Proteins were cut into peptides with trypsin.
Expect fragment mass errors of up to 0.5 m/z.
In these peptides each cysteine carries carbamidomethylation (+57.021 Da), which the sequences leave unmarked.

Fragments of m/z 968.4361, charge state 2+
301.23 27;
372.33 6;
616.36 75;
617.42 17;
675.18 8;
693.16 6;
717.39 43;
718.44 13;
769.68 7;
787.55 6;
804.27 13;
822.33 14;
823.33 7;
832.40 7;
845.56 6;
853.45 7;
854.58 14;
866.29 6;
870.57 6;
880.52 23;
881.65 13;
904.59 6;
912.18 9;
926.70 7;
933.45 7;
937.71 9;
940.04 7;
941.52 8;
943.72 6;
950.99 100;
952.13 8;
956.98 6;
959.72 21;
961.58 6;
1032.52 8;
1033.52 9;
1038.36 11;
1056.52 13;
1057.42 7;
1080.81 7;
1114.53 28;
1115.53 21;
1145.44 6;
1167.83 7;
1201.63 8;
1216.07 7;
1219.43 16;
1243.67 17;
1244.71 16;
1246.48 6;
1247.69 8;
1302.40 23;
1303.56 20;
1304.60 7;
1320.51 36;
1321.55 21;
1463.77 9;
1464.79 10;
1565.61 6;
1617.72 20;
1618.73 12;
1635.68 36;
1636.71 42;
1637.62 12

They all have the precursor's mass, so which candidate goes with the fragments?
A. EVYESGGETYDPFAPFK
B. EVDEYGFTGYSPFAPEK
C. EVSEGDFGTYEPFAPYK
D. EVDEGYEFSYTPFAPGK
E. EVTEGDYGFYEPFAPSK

D, sequence EVDEGYEFSYTPFAPGK.

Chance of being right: 0.99
Peak annotations:
301.23,y3 +PGK
372.33,y4 +A
616.36,y6 +PF
717.39,y7 +T
880.52,y8 +Y
1114.53,y10 +FS
1243.67,y11 +E
1463.77,y13 +GY
854.58,y15^2+ +DE
693.16,b6
822.33,b7 +E
1056.52,b9 +FS
1219.43,b10 +Y
1320.51,b11 +T
1635.68,b14 +PFA
845.56,y15-H2O^2+
675.18,b6-H2O
804.27,b7-H2O
1038.36,b9-H2O
1617.72,b14-H2O
959.72,p-H2O^2+
617.42,y6 13C
718.44,y7 13C
823.33,b7 13C
881.65,y8 13C
1057.42,b9 13C
1115.53,y10 13C
1244.71,y11 13C
1321.55,b11 13C
1464.79,y13 13C
1618.73,b14-H2O 13C
1636.71,b14 13C